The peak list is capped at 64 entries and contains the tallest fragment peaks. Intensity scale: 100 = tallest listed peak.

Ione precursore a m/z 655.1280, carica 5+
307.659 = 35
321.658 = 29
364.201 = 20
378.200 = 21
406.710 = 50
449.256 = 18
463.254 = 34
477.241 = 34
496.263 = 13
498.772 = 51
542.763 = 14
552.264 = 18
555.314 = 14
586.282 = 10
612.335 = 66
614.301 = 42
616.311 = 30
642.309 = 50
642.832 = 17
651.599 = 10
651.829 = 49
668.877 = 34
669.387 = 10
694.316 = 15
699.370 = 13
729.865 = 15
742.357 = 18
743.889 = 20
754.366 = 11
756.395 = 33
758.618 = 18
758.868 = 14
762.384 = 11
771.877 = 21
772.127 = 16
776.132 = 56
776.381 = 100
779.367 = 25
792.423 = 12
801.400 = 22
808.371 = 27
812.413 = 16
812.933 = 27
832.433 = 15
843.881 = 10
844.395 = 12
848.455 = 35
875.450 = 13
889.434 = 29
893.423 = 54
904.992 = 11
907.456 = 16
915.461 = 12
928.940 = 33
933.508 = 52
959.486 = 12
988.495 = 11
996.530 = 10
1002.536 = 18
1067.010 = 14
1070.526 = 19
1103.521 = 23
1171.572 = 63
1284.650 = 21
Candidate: AVADYVRNIHDTSDLDAIAKDVFQHSQSR
Estimated probability: 99%
Formula: C140H219N43O48 | Mass error: +0.6 ppm | Intensity explained: 30% | Bond coverage: 15 of 28 | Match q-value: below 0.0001 | Species: Mus musculus | Measured neutral mass: 3270.604 Da | Residues whose order the peaks leave open: A1-I9, D11-S13, S26-R29
Peak annotations:
307.659 = 35 = unknown
321.658 = 29 = unknown
364.201 = 20 = unknown
378.200 = 21 = unknown
406.710 = 50 = unknown
449.256 = 18 = unknown
463.254 = 34 = unknown
477.241 = 34 = y4+
496.263 = 13 = y13+++
498.772 = 51 = unknown
542.763 = 14 = unknown
552.264 = 18 = y9++
555.314 = 14 = unknown
586.282 = 10 = unknown
612.335 = 66 = unknown
614.301 = 42 = y5+
616.311 = 30 = y10++
642.309 = 50 = unknown
642.832 = 17 = unknown
651.599 = 10 = unknown
651.829 = 49 = y11++
668.877 = 34 = unknown
669.387 = 10 = unknown
694.316 = 15 = unknown
699.370 = 13 = y12-H2O++
729.865 = 15 = unknown
742.357 = 18 = y6+
743.889 = 20 = y13++
754.366 = 11 = unknown
756.395 = 33 = unknown
758.618 = 18 = unknown
758.868 = 14 = unknown
762.384 = 11 = unknown
771.877 = 21 = unknown
772.127 = 16 = unknown
776.132 = 56 = unknown
776.381 = 100 = unknown
779.367 = 25 = b14++
792.423 = 12 = unknown
801.400 = 22 = y14++
808.371 = 27 = unknown
812.413 = 16 = unknown
812.933 = 27 = unknown
832.433 = 15 = unknown
843.881 = 10 = unknown
844.395 = 12 = unknown
848.455 = 35 = unknown
875.450 = 13 = unknown
889.434 = 29 = y7+
893.423 = 54 = b16++
904.992 = 11 = unknown
907.456 = 16 = unknown
915.461 = 12 = y16++
928.940 = 33 = b17++
933.508 = 52 = unknown
959.486 = 12 = unknown
988.495 = 11 = y8+
996.530 = 10 = unknown
1002.536 = 18 = b9+
1067.010 = 14 = y19++
1070.526 = 19 = unknown
1103.521 = 23 = y9+
1171.572 = 63 = unknown
1284.650 = 21 = y11-H2O+
Looks chimeric with: SGRFGHLGLAINLITYDDRFNLK (4+), giving b6+ 642.309, b8+ 812.413, y7+ 907.456, b10+ 996.530, y8+ 1070.526, y9+ 1171.572

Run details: The sample was obtained from Mus musculus. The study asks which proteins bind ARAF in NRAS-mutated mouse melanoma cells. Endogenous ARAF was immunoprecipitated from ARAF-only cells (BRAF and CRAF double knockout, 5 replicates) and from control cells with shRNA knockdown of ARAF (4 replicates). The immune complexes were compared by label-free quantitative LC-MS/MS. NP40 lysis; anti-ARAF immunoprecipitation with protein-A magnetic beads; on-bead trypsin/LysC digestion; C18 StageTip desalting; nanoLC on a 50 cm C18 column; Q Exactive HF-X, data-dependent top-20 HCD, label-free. Sample conditions: strain: NRAS-mutated mouse melanoma cells; material: cultured melanoma cells; medium: HAM F-12 with 10% fetal bovine serum; extract: anti-ARAF immunoprecipitation, on-bead tryptic digest. Protease used: trypsin. These are HCD spectra acquired on Q Exactive HF-X.